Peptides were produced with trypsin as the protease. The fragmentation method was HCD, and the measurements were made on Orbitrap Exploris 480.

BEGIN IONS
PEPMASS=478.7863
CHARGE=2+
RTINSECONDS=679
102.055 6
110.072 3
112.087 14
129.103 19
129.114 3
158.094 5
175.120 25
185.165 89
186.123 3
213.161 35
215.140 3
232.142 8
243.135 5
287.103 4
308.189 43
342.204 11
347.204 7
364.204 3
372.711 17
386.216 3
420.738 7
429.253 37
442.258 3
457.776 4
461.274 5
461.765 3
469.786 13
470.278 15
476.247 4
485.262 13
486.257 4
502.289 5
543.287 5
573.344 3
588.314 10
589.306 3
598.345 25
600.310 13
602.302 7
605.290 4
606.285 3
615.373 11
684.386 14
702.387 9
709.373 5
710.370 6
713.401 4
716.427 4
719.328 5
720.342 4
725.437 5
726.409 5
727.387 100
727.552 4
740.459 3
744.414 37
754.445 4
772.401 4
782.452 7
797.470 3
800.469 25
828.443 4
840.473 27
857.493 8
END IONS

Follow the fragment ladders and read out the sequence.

Precursor m/z 478.7863 at 2+ works out to 955.558 Da neutral mass.

y ions in order from the C-terminus, measured from water plus a proton (19.018):
y1 175.120: +156.102 = R
y2 232.142: +57.022 = G
y4 502.289: +270.147 = a gap (could be N + R, in either order)
y5 615.373: +113.084 = L/I
y6 744.414: +129.041 = E
y7 857.493: +113.079 = L/I
Last y ion to whole peptide (MH+): 99.07 = V

b ions: N-terminus first, starting mass one proton (1.007):
b2 213.161: +212.154 = a gap (could be L/I + V, in either order)
b3 342.204: +129.043 = E
b? 725.437: +383.233 = an open gap
b? 782.452: +57.015 = G
The whole peptide (MH+ - H2O) lies 156.10 above the last b ion, matching R

Sequence with mass gaps: VLEL{270.147}GR. Mass does not tell L from I, so L stands for either.

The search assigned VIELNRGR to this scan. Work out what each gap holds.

- NR: calculated 270.144, observed 270.147
Its calculated mass is 955.556 Da, and the precursor gives 955.558.

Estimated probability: 0.99
Peaks accounted for: 175.120 = y1, 232.142 = y2, 502.289 = y4, 615.373 = y5, 308.189 = y5 2+, 744.414 = y6, 372.711 = y6 2+, 857.493 = y7, 429.253 = y7 2+, 213.161 = b2, 342.204 = b3, 725.437 = b6, 782.452 = b7, 158.094 = y1-NH3, 485.262 = y4-NH3, 243.135 = y4-NH3 2+, 598.345 = y5-NH3, 726.409 = y6-H2O, 727.387 = y6-NH3, 840.473 = y7-NH3, 420.738 = y7-NH3 2+, 185.165 = a2, 469.786 = precursor-H2O 2+, 470.278 = precursor-NH3 2+, 102.055 = immonium E, 112.087 = immonium R-NH3, 129.114 = immonium R